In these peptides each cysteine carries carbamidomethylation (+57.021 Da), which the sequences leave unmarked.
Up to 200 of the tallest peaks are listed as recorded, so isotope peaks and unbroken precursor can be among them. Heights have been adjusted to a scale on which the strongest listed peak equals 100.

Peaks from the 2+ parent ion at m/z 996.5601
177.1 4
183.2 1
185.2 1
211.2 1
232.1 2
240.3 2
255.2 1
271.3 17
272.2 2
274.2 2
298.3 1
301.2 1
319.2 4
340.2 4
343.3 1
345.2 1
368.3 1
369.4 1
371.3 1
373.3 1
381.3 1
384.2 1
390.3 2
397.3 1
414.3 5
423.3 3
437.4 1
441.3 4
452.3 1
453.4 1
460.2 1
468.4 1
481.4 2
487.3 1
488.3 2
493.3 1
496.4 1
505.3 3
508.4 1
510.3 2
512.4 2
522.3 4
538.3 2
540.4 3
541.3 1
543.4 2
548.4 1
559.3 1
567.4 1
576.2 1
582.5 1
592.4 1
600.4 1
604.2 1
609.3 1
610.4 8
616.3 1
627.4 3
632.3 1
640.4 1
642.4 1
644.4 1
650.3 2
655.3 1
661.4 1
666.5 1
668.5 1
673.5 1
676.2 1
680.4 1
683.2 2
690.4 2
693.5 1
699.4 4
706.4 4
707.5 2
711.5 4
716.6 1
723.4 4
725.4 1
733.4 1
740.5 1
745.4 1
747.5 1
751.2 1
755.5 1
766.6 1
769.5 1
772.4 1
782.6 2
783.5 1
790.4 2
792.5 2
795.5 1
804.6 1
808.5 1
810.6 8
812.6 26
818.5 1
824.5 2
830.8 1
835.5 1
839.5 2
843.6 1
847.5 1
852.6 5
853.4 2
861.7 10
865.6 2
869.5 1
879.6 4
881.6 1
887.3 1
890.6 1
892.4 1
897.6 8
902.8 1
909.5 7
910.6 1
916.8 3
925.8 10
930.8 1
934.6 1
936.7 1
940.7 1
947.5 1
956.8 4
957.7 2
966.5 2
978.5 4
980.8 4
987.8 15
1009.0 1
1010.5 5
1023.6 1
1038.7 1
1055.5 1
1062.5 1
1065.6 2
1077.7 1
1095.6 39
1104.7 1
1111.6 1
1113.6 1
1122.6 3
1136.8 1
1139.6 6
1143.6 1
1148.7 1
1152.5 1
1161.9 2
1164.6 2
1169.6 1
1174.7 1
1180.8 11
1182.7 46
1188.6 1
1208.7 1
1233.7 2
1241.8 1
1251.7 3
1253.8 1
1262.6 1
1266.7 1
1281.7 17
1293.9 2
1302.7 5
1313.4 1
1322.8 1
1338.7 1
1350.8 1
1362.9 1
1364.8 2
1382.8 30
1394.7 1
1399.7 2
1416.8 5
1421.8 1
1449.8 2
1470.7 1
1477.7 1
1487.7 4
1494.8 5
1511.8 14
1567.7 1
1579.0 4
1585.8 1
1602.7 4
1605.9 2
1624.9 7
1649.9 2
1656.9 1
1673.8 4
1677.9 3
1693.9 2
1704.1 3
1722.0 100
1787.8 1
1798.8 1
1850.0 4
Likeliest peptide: K[+14.0157]KPLETVSPADLGVEAAPR
Confidence: likely
Other contenders: KK[+14.0157]PLETVSPADLGVEAAPR (unlikely)
Same sequence; the site is what is uncertain.
Interpreted peaks (first sequence): 271.3 (b2); 340.2 (a3); 414.3 (y4); 481.4 (b4); 543.4 (y5); 610.4 (b5); 699.4 (y7); 711.5 (b6); 782.6 (a7); 792.5 (b7-H2O); 810.6 (b7); 812.6 (y8); 861.7 (y17++); 879.6 (b8-H2O); 897.6 (b8); 909.5 (y9-H2O); 910.6 (y9-H2O isotope); 925.8 (y18++); 987.8 (p-H2O++); 1095.6 (y11); 1164.6 (y12-H2O); 1180.8 (b11); 1182.7 (y12); 1281.7 (y13); 1293.9 (b12); 1382.8 (y14); 1494.8 (y15-NH3); 1511.8 (y15); 1579.0 (b15); 1624.9 (y16); 1722.0 (y17); 1850.0 (y18)

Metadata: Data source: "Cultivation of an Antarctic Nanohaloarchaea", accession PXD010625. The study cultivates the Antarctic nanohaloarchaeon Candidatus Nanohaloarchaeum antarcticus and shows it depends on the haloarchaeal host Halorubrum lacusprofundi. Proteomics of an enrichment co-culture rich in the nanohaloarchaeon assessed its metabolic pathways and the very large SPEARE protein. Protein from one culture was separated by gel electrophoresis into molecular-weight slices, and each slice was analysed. Sample details: run type: fraction series; organism: Candidatus Nanohaloarchaeum antarcticus with Halorubrum lacusprofundi (enrichment co-culture); material: cells (whole cell protein extract); extract: SDS-PAGE gel slice, in-gel trypsin digest; fraction: gel slice below 52 kDa. Enzyme: trypsin. Instrument for these spectra: Orbitrap Fusion Lumos. Fragment m/z values are accurate only to about 0.5.